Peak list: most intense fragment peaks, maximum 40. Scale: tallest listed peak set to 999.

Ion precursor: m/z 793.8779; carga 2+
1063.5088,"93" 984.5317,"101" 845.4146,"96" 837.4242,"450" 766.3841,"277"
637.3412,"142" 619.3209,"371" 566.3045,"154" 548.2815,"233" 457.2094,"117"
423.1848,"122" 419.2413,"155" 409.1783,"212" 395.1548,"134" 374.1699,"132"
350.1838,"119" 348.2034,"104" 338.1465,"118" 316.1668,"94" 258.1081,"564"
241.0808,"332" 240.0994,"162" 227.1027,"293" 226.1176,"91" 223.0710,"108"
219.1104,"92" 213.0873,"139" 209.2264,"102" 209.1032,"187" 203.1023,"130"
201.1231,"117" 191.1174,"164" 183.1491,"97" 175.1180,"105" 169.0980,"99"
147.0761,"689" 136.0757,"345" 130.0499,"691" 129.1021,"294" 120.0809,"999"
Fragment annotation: 120.0809 = imm(F); 130.0499 = y1-NH3; 147.0761 = y1; 169.0980 = int AP; 191.1174 = a2; 209.1032 = int HA; 219.1104 = b2; 227.1027 = int PE; 258.1081 = y2-H2O; 316.1668 = b3; 338.1465 = int HAE; 348.2034 = int PIH; 374.1699 = int PEF; 409.1783 = int HAEA; 548.2815 = int PIHAE; 566.3045 = b5; 619.3209 = b6-H2O; 637.3412 = b6; 766.3841 = b7; 837.4242 = b8; 1063.5088 = b10
Best match: FAPIHAEAPEFTEQ (0.99)
Modified residues: none | Chemical formula: C73H103N17O23 | Calculated monoisotopic mass: 1585.7413 Da | Explained intensity: 68% | Protein: ATP synthase subunit beta (AFUA_5G10550, Q4WV25) | Specificity: one end was not made by the enzyme | Order not shown by the fragments: F1-A2, I4-H5, P9-E10, F11-E13

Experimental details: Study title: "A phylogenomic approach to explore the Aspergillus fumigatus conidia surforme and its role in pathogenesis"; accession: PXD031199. The sample: material: conidial surface peptides (trypsin shaving); medium: potato dextrose agar. Peptides were produced with trypsin as the protease. The instrument used was Q Exactive HF.